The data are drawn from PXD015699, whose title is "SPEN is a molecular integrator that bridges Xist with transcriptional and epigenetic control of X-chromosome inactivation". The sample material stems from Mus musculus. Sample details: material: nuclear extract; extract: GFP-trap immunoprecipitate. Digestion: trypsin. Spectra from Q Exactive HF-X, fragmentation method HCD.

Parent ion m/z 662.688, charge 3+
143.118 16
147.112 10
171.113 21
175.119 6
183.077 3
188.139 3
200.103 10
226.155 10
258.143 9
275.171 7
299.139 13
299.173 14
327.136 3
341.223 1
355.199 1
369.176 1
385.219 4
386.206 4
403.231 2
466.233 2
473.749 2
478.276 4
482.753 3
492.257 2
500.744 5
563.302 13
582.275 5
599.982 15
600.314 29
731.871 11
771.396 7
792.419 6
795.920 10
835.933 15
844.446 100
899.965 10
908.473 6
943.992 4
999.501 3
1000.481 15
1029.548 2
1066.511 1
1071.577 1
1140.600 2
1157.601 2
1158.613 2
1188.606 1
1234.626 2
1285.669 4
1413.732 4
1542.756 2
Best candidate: VAQPKEVYRQQQQQQK
Est. probability: 0.99
Modifications: none
Chemical formula: C85H140N28O27
Explained intensity: 66%
Bonds covered: 9 of 15
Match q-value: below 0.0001
Protein: Heterogeneous nuclear ribonucleoprotein D-like (Hnrnpdl, Q9Z130)
Residues: 188-203
Interpreted peaks: 143.118 [a_2]; 147.112 [y_1]; 171.113 [b_2]; 200.103 [int(AQ)]; 226.155 [int(PK)]; 258.143 [y_2-NH3]; 275.171 [y_2]; 299.173 [b_3]; 355.199 [int(PKE)]; 385.219 [y_3-H2O]; 386.206 [y_3-NH3]; 403.231 [y_3]; 563.302 [y_13(3+)]; 731.871 [y_11(2+)]; 792.419 [b_13(2+)]; 795.920 [y_12(2+)]; 835.933 [y_13-NH3(2+)]; 844.446 [y_13(2+)]; 899.965 [y_14-NH3(2+)]; 908.473 [y_14(2+)]; 943.992 [y_15(2+)]; 1234.626 [y_9]